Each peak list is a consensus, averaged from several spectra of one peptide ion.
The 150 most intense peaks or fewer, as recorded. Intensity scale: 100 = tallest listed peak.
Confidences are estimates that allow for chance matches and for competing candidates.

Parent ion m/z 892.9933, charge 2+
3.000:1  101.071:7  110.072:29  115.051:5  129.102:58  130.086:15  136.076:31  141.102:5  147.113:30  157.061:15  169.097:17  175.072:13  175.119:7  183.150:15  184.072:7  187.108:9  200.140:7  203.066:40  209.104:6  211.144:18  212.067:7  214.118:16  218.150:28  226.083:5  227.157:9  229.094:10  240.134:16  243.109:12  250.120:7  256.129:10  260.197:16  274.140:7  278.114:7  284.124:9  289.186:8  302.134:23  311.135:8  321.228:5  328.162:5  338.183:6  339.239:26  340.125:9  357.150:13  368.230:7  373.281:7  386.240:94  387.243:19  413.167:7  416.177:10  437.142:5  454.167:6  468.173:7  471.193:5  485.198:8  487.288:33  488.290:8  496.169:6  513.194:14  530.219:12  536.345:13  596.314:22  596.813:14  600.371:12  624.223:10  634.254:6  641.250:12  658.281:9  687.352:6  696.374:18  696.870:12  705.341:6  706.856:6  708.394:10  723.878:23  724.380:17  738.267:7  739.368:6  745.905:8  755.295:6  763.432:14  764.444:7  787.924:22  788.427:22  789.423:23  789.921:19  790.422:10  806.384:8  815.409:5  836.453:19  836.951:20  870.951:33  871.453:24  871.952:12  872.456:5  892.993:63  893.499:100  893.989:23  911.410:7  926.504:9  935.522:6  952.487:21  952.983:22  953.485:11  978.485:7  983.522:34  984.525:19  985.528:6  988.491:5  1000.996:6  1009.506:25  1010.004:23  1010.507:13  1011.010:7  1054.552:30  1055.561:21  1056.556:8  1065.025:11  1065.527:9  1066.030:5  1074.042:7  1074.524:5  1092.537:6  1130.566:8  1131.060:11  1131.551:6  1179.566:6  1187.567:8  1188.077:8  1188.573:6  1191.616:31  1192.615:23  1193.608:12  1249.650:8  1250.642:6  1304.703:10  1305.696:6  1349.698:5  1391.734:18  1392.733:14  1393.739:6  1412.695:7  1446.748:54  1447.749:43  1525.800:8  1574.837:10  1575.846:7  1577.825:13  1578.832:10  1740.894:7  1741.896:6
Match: IPKPGEEVQVGDYLLK - near certain
Mods: none | Molecular formula: C82H133N19O25 | Bond coverage: 10 of 15 | From protein: UPF0053 protein YegH (yegH, P76389) | Order taken from the database: G5-V8, Q9-V10, G11-D12
Fragment assignments: {"101.071": "imm Q", "129.102": "y1-H2O", "130.086": "y1-NH3", "136.076": "imm Y", "147.113": "y1", "183.150": "a2", "211.144": "b2", "260.197": "y2", "284.124": "int PGE", "321.228": "b3-H2O", "339.239": "b3", "373.281": "y3", "413.167": "int PGEE", "536.345": "y4", "706.856": "b13++", "708.394": "y6", "723.878": "y13++", "724.380": "y13++ isotope", "787.924": "y14++", "788.427": "y14++ isotope", "836.453": "y15++", "836.951": "y15++ isotope", "892.993": "precursor++", "893.499": "precursor++ isotope", "893.989": "precursor++ 2nd isotope", "935.522": "y8", "1249.650": "b12", "1250.642": "b12 isotope", "1349.698": "y12", "1412.695": "b13", "1446.748": "y13", "1447.749": "y13 isotope", "1525.800": "b14", "1574.837": "y14", "1575.846": "y14 isotope"}

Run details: Sample species: Escherichia coli. The spectra were recorded with HCD fragmentation.